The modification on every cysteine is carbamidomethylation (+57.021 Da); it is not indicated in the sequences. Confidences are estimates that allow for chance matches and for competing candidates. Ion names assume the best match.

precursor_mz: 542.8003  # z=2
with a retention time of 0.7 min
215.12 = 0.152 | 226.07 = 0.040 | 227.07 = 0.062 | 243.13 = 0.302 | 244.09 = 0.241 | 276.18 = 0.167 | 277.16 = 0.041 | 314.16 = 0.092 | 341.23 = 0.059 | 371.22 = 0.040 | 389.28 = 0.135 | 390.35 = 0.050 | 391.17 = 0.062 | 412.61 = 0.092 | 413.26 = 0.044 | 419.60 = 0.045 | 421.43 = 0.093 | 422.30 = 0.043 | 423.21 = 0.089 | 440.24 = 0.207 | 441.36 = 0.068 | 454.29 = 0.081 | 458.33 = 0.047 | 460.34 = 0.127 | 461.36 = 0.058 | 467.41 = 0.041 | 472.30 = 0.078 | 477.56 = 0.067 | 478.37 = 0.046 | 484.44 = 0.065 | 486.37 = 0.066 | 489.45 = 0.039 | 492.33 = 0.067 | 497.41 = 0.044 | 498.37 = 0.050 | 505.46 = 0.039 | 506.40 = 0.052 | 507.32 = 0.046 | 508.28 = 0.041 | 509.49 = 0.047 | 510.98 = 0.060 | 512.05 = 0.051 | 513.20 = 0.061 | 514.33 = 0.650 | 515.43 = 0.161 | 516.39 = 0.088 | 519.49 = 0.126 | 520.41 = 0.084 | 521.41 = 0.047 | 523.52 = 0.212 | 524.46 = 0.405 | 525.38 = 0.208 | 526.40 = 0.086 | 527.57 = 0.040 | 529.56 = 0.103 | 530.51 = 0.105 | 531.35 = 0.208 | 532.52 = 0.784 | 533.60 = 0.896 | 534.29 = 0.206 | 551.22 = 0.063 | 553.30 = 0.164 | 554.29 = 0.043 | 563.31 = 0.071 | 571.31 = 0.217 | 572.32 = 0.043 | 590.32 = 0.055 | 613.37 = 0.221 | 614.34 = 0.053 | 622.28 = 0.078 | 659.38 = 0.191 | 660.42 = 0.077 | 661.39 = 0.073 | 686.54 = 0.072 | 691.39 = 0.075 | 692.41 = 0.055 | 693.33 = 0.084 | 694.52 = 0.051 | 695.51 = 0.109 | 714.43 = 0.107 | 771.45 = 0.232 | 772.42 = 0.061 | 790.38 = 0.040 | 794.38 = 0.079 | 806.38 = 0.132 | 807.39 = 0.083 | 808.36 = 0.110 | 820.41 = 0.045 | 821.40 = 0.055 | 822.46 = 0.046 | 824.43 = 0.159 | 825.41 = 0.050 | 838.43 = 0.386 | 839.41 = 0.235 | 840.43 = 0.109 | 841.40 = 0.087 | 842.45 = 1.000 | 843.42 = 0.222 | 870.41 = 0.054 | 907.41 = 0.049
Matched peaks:
215.12,a2
243.13,b2
314.16,b3
371.22,b4
454.29,b5-18
472.30,b5
514.33,y4
515.43,y4 isotope
533.60,precursor-18^2
553.30,b6-18
554.29,b6-18 isotope
571.31,b6
572.32,b6 isotope
613.37,y5
614.34,y5 isotope
714.43,y6
771.45,y7
772.42,y7 isotope
824.43,y8-18
842.45,y8
843.42,y8 isotope
Candidates:
1. IEAGTVPLQ(+0.98)R	fairly high, 95%
Modifications: deamidation on Q9
Precursor error: -5.9 ppm
Intensity explained: 38%

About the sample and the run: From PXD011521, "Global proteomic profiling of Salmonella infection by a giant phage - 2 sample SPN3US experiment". Digestion enzyme: trypsin. The instrument used was LTQ Orbitrap Velos. Fragment m/z values are accurate only to about 0.5.